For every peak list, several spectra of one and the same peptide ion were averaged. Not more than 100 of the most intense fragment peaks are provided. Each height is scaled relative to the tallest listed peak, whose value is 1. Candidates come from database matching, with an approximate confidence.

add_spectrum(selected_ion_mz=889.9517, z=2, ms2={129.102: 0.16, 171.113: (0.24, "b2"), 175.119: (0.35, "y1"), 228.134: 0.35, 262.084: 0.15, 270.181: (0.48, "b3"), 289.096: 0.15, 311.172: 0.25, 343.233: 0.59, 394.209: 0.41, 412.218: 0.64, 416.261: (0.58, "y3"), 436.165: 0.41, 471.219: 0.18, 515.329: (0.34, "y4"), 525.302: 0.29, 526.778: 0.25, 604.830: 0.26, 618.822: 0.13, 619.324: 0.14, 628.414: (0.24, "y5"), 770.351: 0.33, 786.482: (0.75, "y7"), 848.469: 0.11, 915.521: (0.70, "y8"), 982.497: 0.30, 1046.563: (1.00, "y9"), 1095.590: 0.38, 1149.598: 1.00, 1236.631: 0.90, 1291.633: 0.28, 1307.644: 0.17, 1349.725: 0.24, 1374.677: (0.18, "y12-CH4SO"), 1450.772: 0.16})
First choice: GLVAM[Oxidation]NMMEGTLVQIR (about even); alternatively GLVAMNM[Oxidation]MEGTLVQIR (about even)
Same sequence; the site is what is uncertain.
From protein: Fumarate reductase flavoprotein subunit (frdA, P00363); Residues: 170-185; Organism: Escherichia coli

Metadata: The sample under study is from Escherichia coli. The spectra were recorded with HCD fragmentation.